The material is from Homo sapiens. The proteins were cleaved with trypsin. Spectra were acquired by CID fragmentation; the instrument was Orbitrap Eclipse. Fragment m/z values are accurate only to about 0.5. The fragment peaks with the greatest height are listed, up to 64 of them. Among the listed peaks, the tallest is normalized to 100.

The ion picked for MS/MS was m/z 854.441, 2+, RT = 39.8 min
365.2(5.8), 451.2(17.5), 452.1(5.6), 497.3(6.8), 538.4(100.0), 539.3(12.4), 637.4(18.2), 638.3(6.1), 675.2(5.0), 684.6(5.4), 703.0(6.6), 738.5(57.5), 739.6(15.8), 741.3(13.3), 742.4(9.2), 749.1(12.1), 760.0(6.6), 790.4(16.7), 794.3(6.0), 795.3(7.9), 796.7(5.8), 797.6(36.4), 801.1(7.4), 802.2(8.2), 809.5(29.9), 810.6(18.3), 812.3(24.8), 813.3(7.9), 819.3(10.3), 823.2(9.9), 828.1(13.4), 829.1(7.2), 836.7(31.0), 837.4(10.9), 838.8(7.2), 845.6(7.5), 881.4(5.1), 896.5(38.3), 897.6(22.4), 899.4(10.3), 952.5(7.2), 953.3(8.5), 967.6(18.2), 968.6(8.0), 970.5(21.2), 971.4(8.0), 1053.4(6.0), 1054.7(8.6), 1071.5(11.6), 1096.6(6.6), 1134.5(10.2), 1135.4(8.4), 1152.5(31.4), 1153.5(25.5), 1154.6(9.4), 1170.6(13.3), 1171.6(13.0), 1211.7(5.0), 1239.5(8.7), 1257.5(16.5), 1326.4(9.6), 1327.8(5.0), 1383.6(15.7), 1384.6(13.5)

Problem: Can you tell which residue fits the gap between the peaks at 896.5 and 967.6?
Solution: For a gap of 71.1, the match is alanine (A), with residue mass 71.0.

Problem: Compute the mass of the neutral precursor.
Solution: 1706.867 Da = 2 × (m/z − 1.00728).

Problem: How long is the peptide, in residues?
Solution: 14 residues long.

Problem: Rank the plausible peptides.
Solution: {"NPLGDDEASATVSK(tmtpro)": 0.99}

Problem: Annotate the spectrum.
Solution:
mz,ion
365.2,b4-NH3
451.2,y1
452.1,y1 isotope
497.3,b5
538.4,y2
539.3,y2 isotope
637.4,y3
638.3,y3 isotope
738.5,y4
739.6,y4 isotope
741.3,b7
749.1,y12²⁺
794.3,b8-H2O
795.3,b8-NH3
797.6,y13²⁺
809.5,y5
810.6,y5 isotope
812.3,b8
813.3,b8 isotope
845.6,precursor-H2O²⁺
881.4,b9-H2O
896.5,y6
897.6,y6 isotope
899.4,b9
952.5,b10-H2O
953.3,b10-NH3
967.6,y7
968.6,y7 isotope
970.5,b10
971.4,b10 isotope
1053.4,b11-H2O
1071.5,b11
1096.6,y8
1152.5,b12-H2O
1170.6,b12
1211.7,y9
1239.5,b13-H2O
1257.5,b13
1383.6,y11
1384.6,y11 isotope

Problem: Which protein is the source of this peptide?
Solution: Rhodopsin (RHO, P08100), residues 326 to 339.

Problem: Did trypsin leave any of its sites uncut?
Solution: Zero missed sites.